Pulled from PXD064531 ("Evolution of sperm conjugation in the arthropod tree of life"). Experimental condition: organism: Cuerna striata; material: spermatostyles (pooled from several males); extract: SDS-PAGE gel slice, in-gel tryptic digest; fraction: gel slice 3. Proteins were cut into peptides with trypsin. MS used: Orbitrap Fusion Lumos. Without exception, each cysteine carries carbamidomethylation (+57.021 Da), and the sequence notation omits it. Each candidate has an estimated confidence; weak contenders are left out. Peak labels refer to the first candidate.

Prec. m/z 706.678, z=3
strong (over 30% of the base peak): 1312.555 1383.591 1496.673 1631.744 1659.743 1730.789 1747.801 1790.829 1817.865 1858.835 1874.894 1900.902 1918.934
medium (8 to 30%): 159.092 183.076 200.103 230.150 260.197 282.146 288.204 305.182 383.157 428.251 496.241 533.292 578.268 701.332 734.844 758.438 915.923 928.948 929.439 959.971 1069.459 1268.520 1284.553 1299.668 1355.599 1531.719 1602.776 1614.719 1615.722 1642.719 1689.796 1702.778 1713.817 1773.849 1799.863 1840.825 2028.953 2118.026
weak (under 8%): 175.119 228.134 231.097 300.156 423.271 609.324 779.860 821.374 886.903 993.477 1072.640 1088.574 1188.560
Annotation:
260.20: y2+
230.15: y4++
1602.78: y14+
1817.87: y16+
1918.93: y17+
959.97: y17++
200.10: b2+
1312.56: b12+
1383.59: b13+
1496.67: b14+
1659.74: b15+
1730.79: b16+
1858.84: b17+
701.33: y12-NH3++
1713.82: y15-NH3+
1799.86: y16-H2O+
1900.90: y17-H2O+
2028.95: y18-H2O+
183.08: b2-NH3+
1642.72: b15-NH3+
1840.83: b17-H2O+
1284.55: a12+
1355.60: a13+
1631.74: a15+
1702.78: a16+
2118.03: precursor+
159.09: immonium W
Candidate: AQTSQALWSATEALYAQLK + a calcium ion in place of two protons (+37.947 Da) (site open) - 75%